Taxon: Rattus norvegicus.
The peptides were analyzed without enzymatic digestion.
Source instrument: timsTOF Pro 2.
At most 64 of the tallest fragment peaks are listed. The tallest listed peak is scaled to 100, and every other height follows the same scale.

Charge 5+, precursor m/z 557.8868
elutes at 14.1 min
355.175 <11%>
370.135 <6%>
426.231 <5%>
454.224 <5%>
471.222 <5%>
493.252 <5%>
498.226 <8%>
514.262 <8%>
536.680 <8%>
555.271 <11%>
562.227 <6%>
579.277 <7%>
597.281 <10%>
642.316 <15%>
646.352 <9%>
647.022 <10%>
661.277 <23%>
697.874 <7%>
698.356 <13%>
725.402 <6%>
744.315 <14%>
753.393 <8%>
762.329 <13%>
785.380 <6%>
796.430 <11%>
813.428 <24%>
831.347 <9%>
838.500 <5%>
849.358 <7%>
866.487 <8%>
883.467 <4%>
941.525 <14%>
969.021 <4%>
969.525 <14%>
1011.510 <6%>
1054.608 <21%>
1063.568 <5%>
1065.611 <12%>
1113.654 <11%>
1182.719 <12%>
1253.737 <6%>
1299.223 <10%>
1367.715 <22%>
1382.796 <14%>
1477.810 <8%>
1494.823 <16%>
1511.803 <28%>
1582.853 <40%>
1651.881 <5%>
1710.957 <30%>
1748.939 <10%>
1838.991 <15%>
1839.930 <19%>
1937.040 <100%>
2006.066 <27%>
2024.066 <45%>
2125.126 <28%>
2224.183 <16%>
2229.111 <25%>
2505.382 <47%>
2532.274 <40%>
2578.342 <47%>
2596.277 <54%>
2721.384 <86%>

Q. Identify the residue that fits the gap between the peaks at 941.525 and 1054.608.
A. The separation is 113.083, consistent with leucine or isoleucine (L/I) at residue mass 113.084.

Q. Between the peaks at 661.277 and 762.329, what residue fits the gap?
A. Spacing 101.052 -> threonine (T), residue mass 101.048.

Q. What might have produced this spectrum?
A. [+42.0106]-M[+15.9949]EDKVTSPEKAEEAKLKARYPHLG - firm, 98%

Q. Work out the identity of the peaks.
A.
* 426.231 = internal PEKA
* 555.271 = internal PEKAE
* 597.281 = b5-CH4SO
* 646.352 = y17+++
* 661.277 = b5
* 744.315 = b6-H2O
* 762.329 = b6
* 813.428 = y7
* 831.347 = b7-H2O
* 849.358 = b7
* 941.525 = y8
* 969.021 = y17++
* 1054.608 = y9
* 1182.719 = y10
* 1253.737 = y11
* 1382.796 = y12
* 1511.803 = y13
* 1582.853 = y14
* 1710.957 = y15
* 1937.040 = y17
* 2006.066 = y18-H2O
* 2024.066 = y18
* 2125.126 = y19
* 2224.183 = y20
* 2578.342 = y23-H2O

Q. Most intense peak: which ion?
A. m/z: 1937.040 | Ion: y17 | Description: the last 17 residues (PEKAEEAKLKARYPHLG), charge 1+

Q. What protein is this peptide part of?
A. cAMP-regulated phosphoprotein 19 (Arpp19, Q712U5), residues 17 to 40; number of other genes with the same peptide: 1.